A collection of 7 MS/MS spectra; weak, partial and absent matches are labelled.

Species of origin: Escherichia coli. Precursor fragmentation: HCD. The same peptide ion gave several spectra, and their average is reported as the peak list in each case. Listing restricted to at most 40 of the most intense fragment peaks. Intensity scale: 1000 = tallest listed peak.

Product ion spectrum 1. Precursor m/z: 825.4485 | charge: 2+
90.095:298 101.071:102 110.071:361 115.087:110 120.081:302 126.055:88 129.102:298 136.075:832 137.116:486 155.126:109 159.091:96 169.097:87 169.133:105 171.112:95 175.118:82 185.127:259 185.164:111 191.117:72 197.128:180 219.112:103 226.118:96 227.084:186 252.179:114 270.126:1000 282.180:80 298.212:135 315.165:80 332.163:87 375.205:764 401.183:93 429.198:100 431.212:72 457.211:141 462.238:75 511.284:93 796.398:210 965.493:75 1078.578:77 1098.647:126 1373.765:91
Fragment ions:
  1098.65 y11
  219.11 b2 +AF
  129.10 y1-H2O
  191.12 a2
  120.08 imm. F
Peptide call: AFFAN[Deamidated]PVLTGAVDKAK, probability 0.60

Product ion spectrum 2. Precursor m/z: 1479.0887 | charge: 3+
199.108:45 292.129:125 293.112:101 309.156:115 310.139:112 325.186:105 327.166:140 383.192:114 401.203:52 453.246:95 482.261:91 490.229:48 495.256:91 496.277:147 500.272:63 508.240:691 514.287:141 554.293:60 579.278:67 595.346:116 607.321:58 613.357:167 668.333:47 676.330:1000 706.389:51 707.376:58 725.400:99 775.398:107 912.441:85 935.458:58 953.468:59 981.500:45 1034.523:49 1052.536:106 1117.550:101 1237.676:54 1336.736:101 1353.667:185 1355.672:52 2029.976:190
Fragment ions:
  310.14 y2 +QY
  508.24 y4 +PT
  579.28 y5 +A
  676.33 y6 +P
  775.40 y7 +V
  1117.55 y11
  2029.98 y20
  401.20 b4
  514.29 b5 +L
  613.36 b6 +V
  1237.68 b12
  1336.74 b13 +V
  292.13 y2-H2O
  293.11 y2-NH3
  490.23 y4-H2O
  383.19 b4-H2O
  496.28 b5-H2O
  595.35 b6-H2O
  199.11 int(PT)
  309.16 int(PTQ-H2O)
  325.19 int(PVQ)
  327.17 int(PTQ)
  453.25 int(PVQQ)
  495.26 int(PAPTQ)
  554.29 int(PVQQT)
Peptide call: ADLTLVPVQQTAVPVQASGGATTTVPSTSPTQVN[Deamidated]PSSAVPAPTQY, probability 0.90
Modifications: deamidation on N34
Intensity explained: 79%
Bond coverage: 12 of 44
Source protein: Uncharacterized lipoprotein YbaY (ybaY, P77717)
Organism: Escherichia coli

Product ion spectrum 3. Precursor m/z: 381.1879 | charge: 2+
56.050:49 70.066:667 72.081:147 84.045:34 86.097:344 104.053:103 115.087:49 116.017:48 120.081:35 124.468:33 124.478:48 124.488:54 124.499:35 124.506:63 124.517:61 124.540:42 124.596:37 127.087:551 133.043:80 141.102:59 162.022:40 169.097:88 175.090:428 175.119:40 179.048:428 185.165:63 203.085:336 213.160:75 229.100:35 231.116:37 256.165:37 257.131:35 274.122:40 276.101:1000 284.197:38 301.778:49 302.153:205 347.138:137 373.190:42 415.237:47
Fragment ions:
  179.05 y1 +C[Carbamidomethyl]
  276.10 y2 +P
  347.14 y3 +A
  203.09 b2 +AM
  302.15 b3 +V
  415.24 b4 +I
  175.09 a2
  141.10 int(AP-CO)
  169.10 int(AP)
  185.17 int(VI-CO)
  213.16 int(VI)
  231.12 int(MV)
  284.20 int(VIA)
  70.07 imm. P
  72.08 imm. V
  86.10 imm. L/I
  104.05 imm. M
  133.04 imm. C(cam)
Peptide call: AMVIAPC[Carbamidomethyl], probability 0.99
Modifications: carbamidomethylation on C7
Intensity explained: 75%
Bond coverage: 5 of 6
Source protein: Uncharacterized protein YjgR (yjgR, P39342)
Organism: Escherichia coli

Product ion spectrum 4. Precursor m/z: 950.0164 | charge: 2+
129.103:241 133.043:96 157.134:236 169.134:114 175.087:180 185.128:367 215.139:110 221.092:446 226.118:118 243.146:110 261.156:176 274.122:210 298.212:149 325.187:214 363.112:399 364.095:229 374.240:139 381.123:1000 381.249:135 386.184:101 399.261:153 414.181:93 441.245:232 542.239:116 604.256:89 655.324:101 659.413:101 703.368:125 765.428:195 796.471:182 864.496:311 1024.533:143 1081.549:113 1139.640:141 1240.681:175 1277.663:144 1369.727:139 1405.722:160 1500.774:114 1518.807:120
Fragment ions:
  261.16 y2 +NK
  374.24 y3 +L
  659.41 y6 +TAI
  796.47 y7 +H
  1139.64 y10 +TEI
  1240.68 y11 +T
  1369.73 y12 +E
  1500.77 y13 +M
  185.13 b2 +AL
  298.21 b3 +L
  399.26 b4 +T
  129.10 y1-H2O
  243.15 y2-H2O
  381.25 b4-H2O
  157.13 a2
Peptide call: ALLTMETTEIHTAILNK, probability 0.99
Modifications: none
Intensity explained: 33%
Bond coverage: 10 of 16

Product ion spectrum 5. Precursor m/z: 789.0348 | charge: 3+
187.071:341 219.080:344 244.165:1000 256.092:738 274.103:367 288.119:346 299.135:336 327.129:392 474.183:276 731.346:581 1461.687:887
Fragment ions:
  244.17 y2 +PK
  1461.69 y14
  187.07 b2 +AD
  274.10 b3 +S
  474.18 b5 +AE
  256.09 b3-H2O
  327.13 b4-H2O
  219.08 int(SM)
  288.12 int(SAE)
Peptide call: ADSAEVSMIPSTKADMDAETAPK, probability 0.90
Modifications: none
Intensity explained: 84%
Bond coverage: 5 of 22
Source protein: Probable transcriptional regulatory protein YebC (yebC, P0A8A0)
Organism: Escherichia coli

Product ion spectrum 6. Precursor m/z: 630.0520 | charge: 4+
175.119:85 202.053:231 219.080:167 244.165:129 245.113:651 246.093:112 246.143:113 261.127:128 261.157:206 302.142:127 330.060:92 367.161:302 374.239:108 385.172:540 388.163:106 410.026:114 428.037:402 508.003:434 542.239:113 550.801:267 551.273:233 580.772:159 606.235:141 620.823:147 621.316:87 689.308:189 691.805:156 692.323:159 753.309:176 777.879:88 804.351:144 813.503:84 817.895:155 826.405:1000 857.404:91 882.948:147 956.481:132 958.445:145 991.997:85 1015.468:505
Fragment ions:
  261.16 y2 +NK
  374.24 y3 +L
  777.88 y13++
  826.41 y14++ +P
  551.27 y14+++
  882.95 y15++ +I
  956.48 y16++ +F
  992.00 y17++ +A
  219.08 b2 +AM[Oxidation]
  606.24 b7
  753.31 b8 +F
  817.90 y14-NH3++
  542.24 b7-CH4SO
  689.31 b8-CH4SO
  246.09 int(GGM)
Peptide call: AM[Oxidation]GGMAAFIPSKDEEHNNQVLNK, probability 0.85; AMGGM[Oxidation]AAFIPSKDEEHNNQVLNK, probability 0.05
Modifications: oxidation on M2
Intensity explained: 36%
Bond coverage: 8 of 22
Source protein: Malate synthase A (aceB, P08997)
Organism: Escherichia coli

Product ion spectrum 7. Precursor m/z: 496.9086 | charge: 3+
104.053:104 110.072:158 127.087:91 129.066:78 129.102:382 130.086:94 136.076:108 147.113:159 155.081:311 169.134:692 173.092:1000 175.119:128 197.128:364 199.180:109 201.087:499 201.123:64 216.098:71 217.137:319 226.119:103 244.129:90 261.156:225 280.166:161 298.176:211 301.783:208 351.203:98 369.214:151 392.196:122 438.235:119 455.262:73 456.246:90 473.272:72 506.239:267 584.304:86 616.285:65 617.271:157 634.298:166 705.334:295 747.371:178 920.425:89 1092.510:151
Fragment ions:
  147.11 y1 +K
  261.16 y2 +N
  392.20 y3 +M
  506.24 y4 +N
  634.30 y5 +Q
  705.33 y6 +A
  920.43 y8 +SQ
  1092.51 y10 +TA
  201.09 b2 +AE
  129.10 y1-H2O
  130.09 y1-NH3
  244.13 y2-NH3
  617.27 y5-NH3
  173.09 a2
  169.13 int(PV-CO)
  197.13 int(PV)
  201.12 int(VT)
  216.10 int(SQ)
  280.17 int(PVT-H2O)
  298.18 int(PVT)
  369.21 int(PVTA)
  456.25 int(PVTAS)
  584.30 int(PVTASQ)
  104.05 imm. M
Peptide call: AEPVTASQAQNMNK, probability 0.99
Modifications: none
Intensity explained: 72%
Bond coverage: 9 of 13
Source protein: Uncharacterized protein YbiJ (ybiJ, P0AAX3)
Organism: Escherichia coli